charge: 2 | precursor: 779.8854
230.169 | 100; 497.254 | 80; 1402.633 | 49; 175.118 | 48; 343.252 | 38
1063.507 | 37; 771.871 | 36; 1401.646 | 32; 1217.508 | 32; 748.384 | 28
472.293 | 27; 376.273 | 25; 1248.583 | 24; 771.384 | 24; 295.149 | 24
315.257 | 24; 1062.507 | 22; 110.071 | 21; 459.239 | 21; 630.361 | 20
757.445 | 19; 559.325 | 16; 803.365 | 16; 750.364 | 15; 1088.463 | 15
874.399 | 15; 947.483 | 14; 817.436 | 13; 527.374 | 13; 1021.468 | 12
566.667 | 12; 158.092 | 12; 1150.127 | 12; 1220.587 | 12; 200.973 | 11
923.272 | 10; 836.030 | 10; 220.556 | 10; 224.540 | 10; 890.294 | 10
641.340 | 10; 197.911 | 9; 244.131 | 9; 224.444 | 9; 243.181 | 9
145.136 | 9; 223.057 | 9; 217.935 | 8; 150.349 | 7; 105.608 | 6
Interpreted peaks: 110.07 is imm. H, 158.09 is y1-NH3, 175.12 is y1, 230.17 is tag ion, 295.15 is y2-NH3, 315.26 is a1, 343.25 is b1, 472.29 is b2, 497.25 is y4, 559.33 is b3, 630.36 is b4, 947.48 is b6, 1062.51 is b7
First choice: (+229.16)-IESAWMDGQHR
Chance of being right: 99%
Competing matches: -
Modifications: a TMT 6/10/11-plex tag on the N-terminus | Calculated mass: 1557.7561 Da | Explained intensity: 42% | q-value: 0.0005 | Protein: EGF-like domain-containing protein (LRP2, A0ABI8A380) | Location: 4208-4218 | Organism: Felis catus

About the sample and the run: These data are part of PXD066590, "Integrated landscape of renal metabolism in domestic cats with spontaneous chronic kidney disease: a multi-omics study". organism=Felis catus. Tissue bead-beaten in RIPA, spiked with beta-lactoglobulin, reduced, alkylated, acetone precipitated, trypsin/Lys-C digested, TMT 6-plex labelled, pooled, RP and SCX cleaned; nanoLC-MS/MS on Orbitrap Fusion Lumos, three injections per TMT set. Experimental condition: material: kidney cortex. Proteins were digested with trypsin. Source instrument: Orbitrap Fusion Lumos.